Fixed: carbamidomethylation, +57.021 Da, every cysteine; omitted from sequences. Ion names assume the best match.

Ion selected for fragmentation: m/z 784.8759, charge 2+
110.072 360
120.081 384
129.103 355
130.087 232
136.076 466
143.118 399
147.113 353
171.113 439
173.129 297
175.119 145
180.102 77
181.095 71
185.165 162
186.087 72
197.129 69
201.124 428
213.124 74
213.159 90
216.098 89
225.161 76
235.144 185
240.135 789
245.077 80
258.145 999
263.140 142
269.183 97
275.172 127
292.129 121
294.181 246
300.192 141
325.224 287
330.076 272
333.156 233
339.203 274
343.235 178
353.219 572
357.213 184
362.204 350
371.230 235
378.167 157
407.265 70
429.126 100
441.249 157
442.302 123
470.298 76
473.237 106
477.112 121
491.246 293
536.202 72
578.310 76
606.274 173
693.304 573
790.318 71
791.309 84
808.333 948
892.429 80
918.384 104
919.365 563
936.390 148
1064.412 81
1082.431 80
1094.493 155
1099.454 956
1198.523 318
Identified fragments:
- y1-H2O, 129.103
- y1-NH3, 130.087
- imm Y, 136.076
- a2, 143.118
- y1, 147.113
- b2, 171.113
- internal LS-CO, 173.129
- internal LV-CO, 185.165
- internal LS, 201.124
- internal LV, 213.159
- internal SQ, 216.098
- internal VY-CO, 235.144
- b3-H2O, 240.135
- internal DE, 245.077
- b3, 258.145
- internal VY, 263.140
- y2, 275.172
- internal YQ, 292.129
- internal SLV, 300.192
- a4, 343.235
- b4-H2O, 353.219
- y3, 362.204
- b4, 371.230
- a5, 442.302
- b5, 470.298
- y4-H2O, 473.237
- y4, 491.246
- y5, 606.274
- y6, 693.304
- y7-H2O, 790.318
- y7-NH3, 791.309
- y7, 808.333
- y8-H2O, 918.384
- y8-NH3, 919.365
- y8, 936.390
- y9-NH3, 1082.431
- y9, 1099.454
- y10, 1198.523
Match: GLSLVYQN(deam)SDESQK
Estimated probability: 99%
PTMs: deamidation on N8
Elemental formula: C66H105N17O27
Monoisotopic mass: 1567.7366 Da
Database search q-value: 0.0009

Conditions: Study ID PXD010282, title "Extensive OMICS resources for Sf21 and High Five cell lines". The study covers Spodoptera frugiperda and Trichoplusia ni. Sample details: strain: Sf21; material: cells; extract: tryptic peptides, high pH reversed-phase prefractionated; method: MaxQuant Andromeda peak list, HCD FTMS. Protease: trypsin. Fragments with a clear isotope pattern were recalculated as singly charged ions.